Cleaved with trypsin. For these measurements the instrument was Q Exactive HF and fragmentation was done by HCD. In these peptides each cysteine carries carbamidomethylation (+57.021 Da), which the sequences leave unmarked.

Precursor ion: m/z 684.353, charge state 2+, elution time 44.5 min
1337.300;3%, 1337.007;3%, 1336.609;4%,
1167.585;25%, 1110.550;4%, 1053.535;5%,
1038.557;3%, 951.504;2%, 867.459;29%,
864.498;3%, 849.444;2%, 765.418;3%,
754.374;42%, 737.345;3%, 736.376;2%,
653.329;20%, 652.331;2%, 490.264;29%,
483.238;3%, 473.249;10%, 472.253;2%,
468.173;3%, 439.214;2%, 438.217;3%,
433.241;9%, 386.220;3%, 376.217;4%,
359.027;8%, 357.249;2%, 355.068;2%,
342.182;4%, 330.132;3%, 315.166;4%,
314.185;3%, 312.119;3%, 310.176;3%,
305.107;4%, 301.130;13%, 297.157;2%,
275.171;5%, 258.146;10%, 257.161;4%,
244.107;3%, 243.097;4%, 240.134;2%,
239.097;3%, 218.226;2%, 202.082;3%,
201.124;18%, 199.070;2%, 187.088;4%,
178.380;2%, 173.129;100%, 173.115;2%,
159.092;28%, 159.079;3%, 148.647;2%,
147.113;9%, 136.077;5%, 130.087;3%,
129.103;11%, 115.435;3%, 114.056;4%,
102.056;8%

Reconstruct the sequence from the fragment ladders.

The precursor m/z of 684.353 at charge 2+ translates to a neutral mass of 1366.691 Da.

The y-ion series, read from the C-terminus, with a start of 19.018 (water plus a proton):
y1 147.113: +128.095 = K
y2 275.171: +128.058 = Q
y3 376.217: +101.046 = T
y4 433.241: +57.024 = G
y5 490.264: +57.023 = G
y6 653.329: +163.065 = Y
y7 754.374: +101.045 = T
y8 867.459: +113.085 = L/I
y9 1053.535: +186.076 = W
y10 1110.550: +57.015 = G
y11 1167.585: +57.035 = G
Final y -> MH+: 200.11 = perhaps L/I + S, or T + V (order unknown)

b-ion series, N-terminus onward, starting at 1.007 (a proton):
b2 201.124: +200.117 = perhaps L/I + S, or T + V (order unknown)
b3 258.146: +57.022 = G
b4 315.166: +57.020 = G

These steps get as far as [200.117]GGWLTYGGTQK, leaving the gaps open. Any L could be I.

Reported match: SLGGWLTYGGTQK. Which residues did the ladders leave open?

SL weighs 200.116, for the gap of 200.117.
Peptide mass: 1366.688 Da (calculated).

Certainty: 0.99
Assignments: 129.103: y1-H2O, 130.087: y1-NH3, 136.077: imm(Y), 147.113: y1, 159.092: imm(W), 173.129: a2, 201.124: b2, 240.134: b3-H2O, 244.107: internal GW, 257.161: y2-H2O, 258.146: b3, 275.171: y2, 297.157: b4-H2O, 301.130: internal GGW, 315.166: b4, 376.217: y3, 433.241: y4, 472.253: y5-H2O, 483.238: b5-H2O, 490.264: y5, 653.329: y6, 736.376: y7-H2O, 737.345: y7-NH3, 754.374: y7, 849.444: y8-H2O, 867.459: y8, 1053.535: y9, 1110.550: y10, 1167.585: y11